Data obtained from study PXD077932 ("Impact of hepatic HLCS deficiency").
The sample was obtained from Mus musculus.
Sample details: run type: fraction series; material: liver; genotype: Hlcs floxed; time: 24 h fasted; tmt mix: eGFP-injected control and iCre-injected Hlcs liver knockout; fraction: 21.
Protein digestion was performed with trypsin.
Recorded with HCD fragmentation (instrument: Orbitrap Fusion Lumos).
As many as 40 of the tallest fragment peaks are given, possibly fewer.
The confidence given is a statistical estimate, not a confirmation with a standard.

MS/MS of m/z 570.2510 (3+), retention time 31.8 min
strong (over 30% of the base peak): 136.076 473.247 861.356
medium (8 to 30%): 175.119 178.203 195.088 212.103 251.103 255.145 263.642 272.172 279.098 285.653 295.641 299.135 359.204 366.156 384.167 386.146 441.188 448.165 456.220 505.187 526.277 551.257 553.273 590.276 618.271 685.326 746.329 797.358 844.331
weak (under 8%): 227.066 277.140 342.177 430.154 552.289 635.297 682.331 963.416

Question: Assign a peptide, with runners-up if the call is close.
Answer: M(ox)YHGIQDYDPNSPR
Conf.: fairly confident
Competing matches: none

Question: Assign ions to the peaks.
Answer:
immonium Y	136.076
y(4)	473.247
b(7)	861.356
y(2)-NH3	255.145
b(5)	618.271
y(5)++	285.653
b(4)	505.187
b(7)-CH4SO	797.358
internal DY-CO	251.103
a(5)	590.276
b(4)-CH4SO	441.188
b(3)	448.165
y(3)	359.204
y(5)-NH3	553.273
y(6)	685.326
y(4)-NH3	456.220
b(3)-CH4SO	384.167
y(2)	272.172
internal PN	212.103
y(1)	175.119
b(6)	746.329
internal HG	195.088
internal PNS	299.135
internal DY	279.098
b(7)-NH3	844.331
y(5)-NH3++	277.140
y(3)-NH3	342.177
y(8)	963.416
b(3)-H2O	430.154
b(6)-CH4SO	682.331
y(5)-H2O	552.289

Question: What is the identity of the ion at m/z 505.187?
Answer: The annotation at m/z 505.187 is b(4), which stands for the first 4 residues (MYHG), charge 1+.

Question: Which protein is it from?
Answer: Phytanoyl-CoA dioxygenase, peroxisomal (Phyh, O35386), residues 232 to 245.